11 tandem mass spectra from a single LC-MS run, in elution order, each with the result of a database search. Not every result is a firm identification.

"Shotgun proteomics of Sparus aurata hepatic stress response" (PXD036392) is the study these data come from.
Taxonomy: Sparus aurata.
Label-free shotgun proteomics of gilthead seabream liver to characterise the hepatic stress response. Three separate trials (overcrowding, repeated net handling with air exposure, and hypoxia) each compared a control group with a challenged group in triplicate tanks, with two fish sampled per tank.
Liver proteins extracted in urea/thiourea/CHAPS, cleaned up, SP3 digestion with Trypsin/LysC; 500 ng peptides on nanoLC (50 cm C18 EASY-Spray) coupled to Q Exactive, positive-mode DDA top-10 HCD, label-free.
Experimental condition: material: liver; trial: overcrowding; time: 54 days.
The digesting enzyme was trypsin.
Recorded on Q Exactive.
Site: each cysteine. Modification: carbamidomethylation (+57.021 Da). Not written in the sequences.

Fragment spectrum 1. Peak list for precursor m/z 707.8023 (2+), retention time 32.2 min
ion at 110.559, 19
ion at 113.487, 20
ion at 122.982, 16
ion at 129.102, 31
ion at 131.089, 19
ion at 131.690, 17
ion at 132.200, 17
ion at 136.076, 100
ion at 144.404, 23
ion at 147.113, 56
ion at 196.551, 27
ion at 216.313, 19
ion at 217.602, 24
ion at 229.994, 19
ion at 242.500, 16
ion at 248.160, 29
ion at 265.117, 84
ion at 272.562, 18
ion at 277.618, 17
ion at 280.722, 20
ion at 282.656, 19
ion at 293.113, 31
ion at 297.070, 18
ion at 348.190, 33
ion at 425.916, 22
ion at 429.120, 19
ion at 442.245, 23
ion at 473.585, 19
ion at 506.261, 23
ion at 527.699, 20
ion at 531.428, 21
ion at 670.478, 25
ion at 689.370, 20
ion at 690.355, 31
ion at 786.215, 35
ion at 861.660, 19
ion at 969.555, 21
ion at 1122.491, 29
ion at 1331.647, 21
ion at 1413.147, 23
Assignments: 129.10 (y1-H2O); 136.08 (imm. Y); 147.11 (y1); 265.12 (a2); 293.11 (b2); 506.26 (y4); 1122.49 (y10)
Candidates:
1) YESSSSHMDMLK, probability 90%
Cleavages seen: 3 of 11; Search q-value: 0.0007

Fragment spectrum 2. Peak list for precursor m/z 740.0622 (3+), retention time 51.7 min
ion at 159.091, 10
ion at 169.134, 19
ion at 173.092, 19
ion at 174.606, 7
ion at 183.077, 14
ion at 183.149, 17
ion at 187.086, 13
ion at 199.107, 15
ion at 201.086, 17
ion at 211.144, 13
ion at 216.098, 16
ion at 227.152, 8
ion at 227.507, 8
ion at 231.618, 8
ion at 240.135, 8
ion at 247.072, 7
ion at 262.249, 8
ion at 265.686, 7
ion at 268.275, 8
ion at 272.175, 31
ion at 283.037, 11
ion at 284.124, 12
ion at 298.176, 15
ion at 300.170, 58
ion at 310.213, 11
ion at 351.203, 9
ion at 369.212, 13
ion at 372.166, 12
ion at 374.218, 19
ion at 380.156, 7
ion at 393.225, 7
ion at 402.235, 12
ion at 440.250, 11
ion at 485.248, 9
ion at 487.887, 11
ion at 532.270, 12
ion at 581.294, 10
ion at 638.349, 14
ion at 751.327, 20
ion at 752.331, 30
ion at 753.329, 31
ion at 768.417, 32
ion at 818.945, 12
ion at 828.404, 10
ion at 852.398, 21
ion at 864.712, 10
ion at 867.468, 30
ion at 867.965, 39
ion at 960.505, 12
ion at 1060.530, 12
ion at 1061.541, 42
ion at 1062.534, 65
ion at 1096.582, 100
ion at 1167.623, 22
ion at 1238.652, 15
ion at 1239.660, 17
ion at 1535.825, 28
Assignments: 159.09 (imm. W); 240.14 (internal AAP); 272.18 (a2); 298.18 (internal TPV); 300.17 (b2); 369.21 (internal PVTA); 372.17 (internal WGQ); 402.24 (y4); 440.25 (internal PVTAA); 485.25 (b4); 768.42 (y15 2+); 818.95 (y16 2+); 867.47 (y17 2+); 867.97 (y17 2+ isotope); 1096.58 (y10); 1167.62 (y11); 1238.65 (y12); 1239.66 (y12 isotope); 1535.83 (y15)
Candidates:
1) LWGQPTPVTAAPANQQRPASK, probability 90%
Cleavages seen: 8 of 20; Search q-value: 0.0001

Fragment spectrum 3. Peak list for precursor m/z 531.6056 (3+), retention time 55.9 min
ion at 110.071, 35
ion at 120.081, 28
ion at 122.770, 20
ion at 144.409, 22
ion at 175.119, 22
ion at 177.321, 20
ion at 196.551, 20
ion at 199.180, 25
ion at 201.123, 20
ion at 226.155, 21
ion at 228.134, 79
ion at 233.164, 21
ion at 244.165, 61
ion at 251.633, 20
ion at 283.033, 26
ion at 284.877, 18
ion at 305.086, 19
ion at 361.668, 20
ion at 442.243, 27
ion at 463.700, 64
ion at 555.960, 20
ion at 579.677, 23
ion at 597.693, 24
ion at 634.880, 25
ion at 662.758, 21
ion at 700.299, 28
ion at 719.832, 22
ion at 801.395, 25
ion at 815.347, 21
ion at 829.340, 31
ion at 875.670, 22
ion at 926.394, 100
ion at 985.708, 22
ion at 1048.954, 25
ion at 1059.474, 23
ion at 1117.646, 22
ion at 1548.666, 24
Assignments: 110.07 (imm. H); 175.12 (y1); 228.13 (b3); 463.70 (y8 2+); 700.30 (y6); 829.34 (y7); 926.39 (y8)
Candidates:
1) GGLIIGGVPEDSEHGR, probability 90%
Cleavages seen: 5 of 15; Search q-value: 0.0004

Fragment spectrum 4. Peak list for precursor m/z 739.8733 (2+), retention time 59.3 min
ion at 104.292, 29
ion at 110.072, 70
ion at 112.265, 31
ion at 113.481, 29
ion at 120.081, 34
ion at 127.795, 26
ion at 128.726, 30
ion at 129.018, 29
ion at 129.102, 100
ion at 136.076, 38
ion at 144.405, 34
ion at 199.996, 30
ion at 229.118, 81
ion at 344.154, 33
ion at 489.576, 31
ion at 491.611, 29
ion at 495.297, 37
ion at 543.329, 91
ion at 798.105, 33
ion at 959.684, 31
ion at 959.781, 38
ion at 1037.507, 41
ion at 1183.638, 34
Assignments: 110.07 (imm. H); 129.10 (y1-H2O); 229.12 (b2); 543.33 (y4); 1037.51 (y9)
Candidates:
1) IDVNGDNAHPLWK, probability 90%
Cleavages seen: 3 of 12; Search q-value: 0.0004

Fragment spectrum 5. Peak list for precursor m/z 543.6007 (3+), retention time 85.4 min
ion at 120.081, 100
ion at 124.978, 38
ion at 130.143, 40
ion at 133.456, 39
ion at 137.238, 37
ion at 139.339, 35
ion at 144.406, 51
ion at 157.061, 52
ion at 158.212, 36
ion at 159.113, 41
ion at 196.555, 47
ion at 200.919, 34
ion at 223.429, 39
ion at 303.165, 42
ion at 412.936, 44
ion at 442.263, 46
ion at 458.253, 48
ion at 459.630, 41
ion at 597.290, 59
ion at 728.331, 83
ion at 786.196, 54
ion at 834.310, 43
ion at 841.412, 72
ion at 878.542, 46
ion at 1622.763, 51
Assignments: 157.06 (b2-H2O); 597.29 (y5); 728.33 (y6); 841.41 (y7)
Candidates:
1) SSAAGIDSVIMGMPHR, probability 60%
2) other, probability 40%

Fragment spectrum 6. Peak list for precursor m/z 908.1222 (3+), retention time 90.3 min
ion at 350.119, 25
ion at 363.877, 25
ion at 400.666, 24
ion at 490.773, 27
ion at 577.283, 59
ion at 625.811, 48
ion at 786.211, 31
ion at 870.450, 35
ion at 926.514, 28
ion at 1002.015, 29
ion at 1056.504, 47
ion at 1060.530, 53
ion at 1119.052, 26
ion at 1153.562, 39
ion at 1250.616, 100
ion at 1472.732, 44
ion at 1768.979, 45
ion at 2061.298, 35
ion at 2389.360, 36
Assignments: 577.28 (y11 2+); 625.81 (y12 2+); 1056.50 (y10); 1060.53 (y19 2+); 1153.56 (y11); 1250.62 (y12); 1472.73 (b13)
Candidates:
1) LSSSIDPYDRQPLPPPSSAAAYYAR, probability 60%
2) other, probability 40%

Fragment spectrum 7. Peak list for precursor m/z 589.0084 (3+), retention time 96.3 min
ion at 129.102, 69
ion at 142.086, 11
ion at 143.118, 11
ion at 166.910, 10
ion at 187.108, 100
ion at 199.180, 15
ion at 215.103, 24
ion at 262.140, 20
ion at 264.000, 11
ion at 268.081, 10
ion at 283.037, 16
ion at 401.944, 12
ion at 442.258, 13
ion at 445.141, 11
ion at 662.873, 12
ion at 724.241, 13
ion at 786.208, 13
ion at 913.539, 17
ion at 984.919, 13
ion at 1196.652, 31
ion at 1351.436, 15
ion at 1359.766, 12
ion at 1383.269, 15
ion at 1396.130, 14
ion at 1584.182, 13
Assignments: 129.10 (y1-H2O); 187.11 (a2); 215.10 (b2); 262.14 (y2); 662.87 (y12 2+); 913.54 (y8); 1196.65 (y11)
Candidates:
1) DVIIKPDAPNTLLLDK, probability 90%
Cleavages seen: 5 of 15; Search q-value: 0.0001

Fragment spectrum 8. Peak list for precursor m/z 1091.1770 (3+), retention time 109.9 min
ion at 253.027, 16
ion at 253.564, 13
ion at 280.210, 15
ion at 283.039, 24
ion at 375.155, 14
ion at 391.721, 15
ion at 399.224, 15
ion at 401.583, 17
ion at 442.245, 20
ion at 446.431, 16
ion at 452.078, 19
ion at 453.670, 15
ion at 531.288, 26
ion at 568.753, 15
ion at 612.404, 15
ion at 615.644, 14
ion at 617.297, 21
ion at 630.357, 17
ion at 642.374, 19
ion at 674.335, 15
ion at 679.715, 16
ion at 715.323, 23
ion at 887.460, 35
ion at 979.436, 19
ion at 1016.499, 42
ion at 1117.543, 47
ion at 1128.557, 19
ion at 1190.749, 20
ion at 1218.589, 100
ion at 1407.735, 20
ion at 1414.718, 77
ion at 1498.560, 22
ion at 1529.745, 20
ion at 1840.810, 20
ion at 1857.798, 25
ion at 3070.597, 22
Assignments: 375.16 (b4); 399.22 (internal PVTT); 531.29 (y4); 617.30 (b6-H2O); 630.36 (y5); 887.46 (y7); 1016.50 (y8); 1117.54 (y9); 1218.59 (y10); 1414.72 (y12); 1529.75 (y13); 1857.80 (b16)
Candidates:
1) ESASFLEDTYKNDELDPVTTEEQVQEVR, probability 90%
Cleavages seen: 9 of 27; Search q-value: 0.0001

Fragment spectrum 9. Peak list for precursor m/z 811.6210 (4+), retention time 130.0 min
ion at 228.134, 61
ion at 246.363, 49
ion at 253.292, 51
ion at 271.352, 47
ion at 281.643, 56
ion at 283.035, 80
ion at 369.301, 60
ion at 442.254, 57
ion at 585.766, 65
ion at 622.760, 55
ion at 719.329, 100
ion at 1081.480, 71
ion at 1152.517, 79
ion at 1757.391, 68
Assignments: 228.13 (b2); 719.33 (y5); 1081.48 (y8); 1152.52 (y9)
Candidates:
1) NINPDVSFETHNYNITTMANFTHFMER, probability 60%
2) other, probability 40%

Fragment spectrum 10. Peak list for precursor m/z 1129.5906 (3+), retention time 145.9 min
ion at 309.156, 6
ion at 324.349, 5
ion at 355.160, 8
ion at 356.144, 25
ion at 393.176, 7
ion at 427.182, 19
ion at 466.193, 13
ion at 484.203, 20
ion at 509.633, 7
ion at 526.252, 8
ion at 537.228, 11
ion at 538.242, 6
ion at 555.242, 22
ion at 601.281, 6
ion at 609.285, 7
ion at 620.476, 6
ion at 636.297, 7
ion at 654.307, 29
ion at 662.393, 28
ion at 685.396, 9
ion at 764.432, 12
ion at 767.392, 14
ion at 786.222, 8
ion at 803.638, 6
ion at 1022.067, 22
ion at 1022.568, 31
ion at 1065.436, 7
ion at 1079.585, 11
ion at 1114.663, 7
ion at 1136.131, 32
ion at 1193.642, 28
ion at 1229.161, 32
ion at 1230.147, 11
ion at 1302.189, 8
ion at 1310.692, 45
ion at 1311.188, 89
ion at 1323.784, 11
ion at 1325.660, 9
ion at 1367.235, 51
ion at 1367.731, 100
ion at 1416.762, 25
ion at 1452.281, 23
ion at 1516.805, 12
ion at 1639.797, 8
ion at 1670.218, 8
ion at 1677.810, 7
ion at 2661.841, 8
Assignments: 355.16 (b4); 356.14 (internal PEE); 427.18 (internal PEEA); 466.19 (b5-H2O); 484.20 (b5); 526.25 (internal PEEAV); 537.23 (b6-H2O); 555.24 (b6); 636.30 (b7-H2O); 654.31 (b7); 662.39 (y11 2+); 685.40 (y6); 767.39 (b8); 1022.07 (y17 2+); 1022.57 (y17 2+ isotope); 1079.59 (y18 2+); 1136.13 (y19 2+); 1193.64 (y20 2+); 1229.16 (y21 2+); 1302.19 (y22-NH3 2+); 1310.69 (y22 2+); 1311.19 (y22 2+ isotope); 1323.78 (y11); 1367.24 (y23 2+); 1367.73 (y23 2+ isotope); 1416.76 (y24 2+); 1452.28 (y25 2+); 1516.81 (y26 2+)
Candidates:
1) AGPEEAVIYADIDLQYLSDIRQQIPITAQR, probability 90%
Cleavages seen: 12 of 29; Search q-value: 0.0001

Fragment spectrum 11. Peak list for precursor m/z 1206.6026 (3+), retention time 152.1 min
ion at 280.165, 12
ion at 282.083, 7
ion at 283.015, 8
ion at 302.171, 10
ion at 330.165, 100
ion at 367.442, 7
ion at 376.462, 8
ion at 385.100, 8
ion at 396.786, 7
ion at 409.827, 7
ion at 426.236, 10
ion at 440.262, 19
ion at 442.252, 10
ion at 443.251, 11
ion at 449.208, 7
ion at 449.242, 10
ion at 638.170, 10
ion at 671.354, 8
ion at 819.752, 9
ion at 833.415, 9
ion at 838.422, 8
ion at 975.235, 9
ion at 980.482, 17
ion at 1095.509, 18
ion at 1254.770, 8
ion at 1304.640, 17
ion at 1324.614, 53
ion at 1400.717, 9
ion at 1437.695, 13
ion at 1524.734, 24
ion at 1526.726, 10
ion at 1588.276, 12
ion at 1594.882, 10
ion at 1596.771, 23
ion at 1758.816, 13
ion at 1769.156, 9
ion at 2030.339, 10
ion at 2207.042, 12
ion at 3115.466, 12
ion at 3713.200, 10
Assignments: 302.17 (a3); 330.17 (b3); 426.24 (internal PTVQ); 440.26 (y4); 443.25 (b4); 833.42 (y7); 980.48 (y8); 1095.51 (y9); 1324.61 (y12); 1437.70 (y13); 1524.73 (y14); 1588.28 (y29 2+); 1758.82 (y16); 2207.04 (y20)
Candidates:
1) SELLPTVQTLESLGYDLYASLGTADFYTEHGVK, probability 90%
Cleavages seen: 11 of 32; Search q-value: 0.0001